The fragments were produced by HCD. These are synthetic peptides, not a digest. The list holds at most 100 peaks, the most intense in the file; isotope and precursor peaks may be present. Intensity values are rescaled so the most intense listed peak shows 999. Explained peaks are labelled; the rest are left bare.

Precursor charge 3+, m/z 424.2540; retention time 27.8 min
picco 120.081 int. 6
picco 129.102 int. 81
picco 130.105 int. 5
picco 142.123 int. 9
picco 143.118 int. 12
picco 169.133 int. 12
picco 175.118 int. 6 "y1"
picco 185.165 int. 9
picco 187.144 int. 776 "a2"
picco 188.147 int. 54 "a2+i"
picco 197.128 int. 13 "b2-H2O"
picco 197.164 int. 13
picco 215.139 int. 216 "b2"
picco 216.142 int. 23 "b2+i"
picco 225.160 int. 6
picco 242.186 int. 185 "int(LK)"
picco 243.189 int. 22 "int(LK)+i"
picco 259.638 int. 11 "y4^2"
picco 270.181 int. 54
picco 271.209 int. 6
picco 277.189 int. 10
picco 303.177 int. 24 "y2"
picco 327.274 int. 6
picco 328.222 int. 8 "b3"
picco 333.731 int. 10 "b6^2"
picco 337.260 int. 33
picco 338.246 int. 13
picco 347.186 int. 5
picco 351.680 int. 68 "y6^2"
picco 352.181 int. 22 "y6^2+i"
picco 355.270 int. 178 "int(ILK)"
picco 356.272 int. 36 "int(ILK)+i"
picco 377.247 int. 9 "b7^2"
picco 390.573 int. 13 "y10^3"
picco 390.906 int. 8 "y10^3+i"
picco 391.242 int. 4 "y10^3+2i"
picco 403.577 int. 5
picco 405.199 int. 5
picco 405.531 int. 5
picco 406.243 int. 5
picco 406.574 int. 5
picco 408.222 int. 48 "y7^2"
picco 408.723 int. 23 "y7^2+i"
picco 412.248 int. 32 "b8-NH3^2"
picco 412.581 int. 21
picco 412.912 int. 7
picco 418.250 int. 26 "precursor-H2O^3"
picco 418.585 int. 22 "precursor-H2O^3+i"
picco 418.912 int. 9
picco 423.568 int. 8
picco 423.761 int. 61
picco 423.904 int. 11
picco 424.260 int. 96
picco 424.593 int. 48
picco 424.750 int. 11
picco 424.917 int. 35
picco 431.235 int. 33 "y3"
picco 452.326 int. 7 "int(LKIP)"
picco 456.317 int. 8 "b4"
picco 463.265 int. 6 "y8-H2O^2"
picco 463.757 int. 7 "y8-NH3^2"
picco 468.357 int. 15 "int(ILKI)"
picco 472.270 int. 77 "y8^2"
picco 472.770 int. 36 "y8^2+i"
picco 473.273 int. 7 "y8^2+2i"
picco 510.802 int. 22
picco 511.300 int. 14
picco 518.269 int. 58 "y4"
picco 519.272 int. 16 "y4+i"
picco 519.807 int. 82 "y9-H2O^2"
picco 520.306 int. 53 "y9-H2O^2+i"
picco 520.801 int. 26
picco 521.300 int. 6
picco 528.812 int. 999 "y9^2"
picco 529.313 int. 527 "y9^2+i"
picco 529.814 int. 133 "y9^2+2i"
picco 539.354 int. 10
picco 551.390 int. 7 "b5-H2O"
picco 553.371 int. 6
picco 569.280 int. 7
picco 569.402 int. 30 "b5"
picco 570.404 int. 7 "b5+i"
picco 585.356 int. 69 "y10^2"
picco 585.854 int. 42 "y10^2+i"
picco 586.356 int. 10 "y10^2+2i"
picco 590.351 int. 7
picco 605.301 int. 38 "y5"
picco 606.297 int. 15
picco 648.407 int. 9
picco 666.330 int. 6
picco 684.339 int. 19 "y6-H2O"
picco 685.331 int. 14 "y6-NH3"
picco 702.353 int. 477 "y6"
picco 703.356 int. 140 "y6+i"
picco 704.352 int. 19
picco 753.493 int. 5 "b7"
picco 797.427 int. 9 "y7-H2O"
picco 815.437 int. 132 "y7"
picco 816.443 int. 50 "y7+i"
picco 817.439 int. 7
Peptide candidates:
#1 TILKIPSSQQR	99%
Calculated mass: 1269.7405 Da; Precursor mass error: -0.2 ppm; Bonds covered: 10 of 10; Neutral mass: 1269.740 Da; Order not shown by the fragments: none